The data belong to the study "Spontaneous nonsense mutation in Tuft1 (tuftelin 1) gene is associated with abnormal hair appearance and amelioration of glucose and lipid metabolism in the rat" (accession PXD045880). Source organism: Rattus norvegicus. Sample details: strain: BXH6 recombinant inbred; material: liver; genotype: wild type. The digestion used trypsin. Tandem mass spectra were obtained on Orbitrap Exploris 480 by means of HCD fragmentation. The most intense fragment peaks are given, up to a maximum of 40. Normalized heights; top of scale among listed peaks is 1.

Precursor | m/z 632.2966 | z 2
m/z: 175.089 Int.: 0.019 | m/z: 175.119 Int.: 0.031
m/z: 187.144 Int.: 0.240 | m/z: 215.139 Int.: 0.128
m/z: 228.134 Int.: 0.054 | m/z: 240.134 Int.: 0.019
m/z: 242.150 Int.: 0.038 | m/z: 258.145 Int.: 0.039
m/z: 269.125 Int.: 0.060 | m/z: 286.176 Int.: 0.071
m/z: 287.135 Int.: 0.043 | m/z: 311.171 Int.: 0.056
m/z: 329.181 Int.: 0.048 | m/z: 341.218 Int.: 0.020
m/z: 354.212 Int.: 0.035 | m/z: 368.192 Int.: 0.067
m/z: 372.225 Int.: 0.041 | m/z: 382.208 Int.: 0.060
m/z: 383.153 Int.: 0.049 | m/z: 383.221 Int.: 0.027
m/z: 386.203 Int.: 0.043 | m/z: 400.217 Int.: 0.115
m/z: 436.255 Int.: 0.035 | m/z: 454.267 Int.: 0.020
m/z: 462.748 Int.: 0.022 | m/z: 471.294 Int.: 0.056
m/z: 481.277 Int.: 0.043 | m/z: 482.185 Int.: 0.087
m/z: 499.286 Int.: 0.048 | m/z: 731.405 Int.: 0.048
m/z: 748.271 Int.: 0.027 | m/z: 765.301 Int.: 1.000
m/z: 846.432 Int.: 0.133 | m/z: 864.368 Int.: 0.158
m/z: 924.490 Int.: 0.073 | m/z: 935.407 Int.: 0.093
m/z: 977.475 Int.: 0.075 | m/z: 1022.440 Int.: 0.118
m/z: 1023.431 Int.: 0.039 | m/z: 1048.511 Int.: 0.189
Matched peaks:
y1	175.119
y4	482.185
y7	765.301
y7^2+	383.153
y8	864.368
y9	935.407
y10	1022.440
b3	242.150
b4	329.181
b5	400.217
b6	499.286
y7-17	748.271
b4-18	311.171
b5-18	382.208
b6-18	481.277
a5	372.225
a6	471.294
internal GLS-18	240.134
internal GLS	258.145
Assignment: AGLSAVPADAC[Methylthio]SR
Probability: 99%
Molecular formula: C50H86N16O18S2; Calculated mass: 1262.5747 Da; Precursor error: +3.1 ppm; Share of listed intensity explained: 60%; Bonds covered: 6 of 12; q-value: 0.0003; Taxon: Rattus norvegicus; Measured neutral mass: 1262.579 Da; Order not fixed by the main ion series: A1-L3, P7-D9, A10-S12